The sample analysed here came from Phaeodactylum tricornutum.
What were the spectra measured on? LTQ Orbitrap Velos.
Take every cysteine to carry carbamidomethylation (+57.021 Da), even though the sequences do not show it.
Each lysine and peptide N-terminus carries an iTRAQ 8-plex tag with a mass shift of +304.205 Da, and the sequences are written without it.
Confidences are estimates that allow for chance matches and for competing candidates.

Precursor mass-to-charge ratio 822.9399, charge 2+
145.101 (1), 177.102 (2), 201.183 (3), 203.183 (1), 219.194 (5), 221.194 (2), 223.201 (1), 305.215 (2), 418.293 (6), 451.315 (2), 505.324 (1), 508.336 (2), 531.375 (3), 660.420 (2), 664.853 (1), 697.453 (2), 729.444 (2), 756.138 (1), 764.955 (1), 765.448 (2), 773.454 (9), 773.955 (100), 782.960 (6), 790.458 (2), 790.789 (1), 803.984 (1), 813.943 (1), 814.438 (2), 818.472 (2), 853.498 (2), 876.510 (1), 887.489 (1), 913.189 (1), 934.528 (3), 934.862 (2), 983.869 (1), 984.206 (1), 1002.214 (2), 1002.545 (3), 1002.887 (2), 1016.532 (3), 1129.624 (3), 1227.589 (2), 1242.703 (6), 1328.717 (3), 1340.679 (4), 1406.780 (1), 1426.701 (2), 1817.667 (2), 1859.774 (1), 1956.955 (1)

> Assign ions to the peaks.
whole tag	305.22
b(1)	418.29
y(1)	451.32
y(2)	508.34
b(2)	531.38
b(3)	660.42
b(4)-98	729.44
precursor-98^2	773.96
precursor-18^2	813.94
precursor-18^2 13C	814.44
y(4)	818.47
b(5)-98	876.51
y(5)-98	887.49
y(6)-98	1016.53
y(7)	1227.59

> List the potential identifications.
LLES[Phospho]FYGK
Probability: 99%

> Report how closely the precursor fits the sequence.
The calculated value is m/z 822.9465, and the resulting error is -8.1 ppm.

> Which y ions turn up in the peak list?
y1, y2, y4 and y7.

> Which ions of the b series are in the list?
b1, b2 and b3.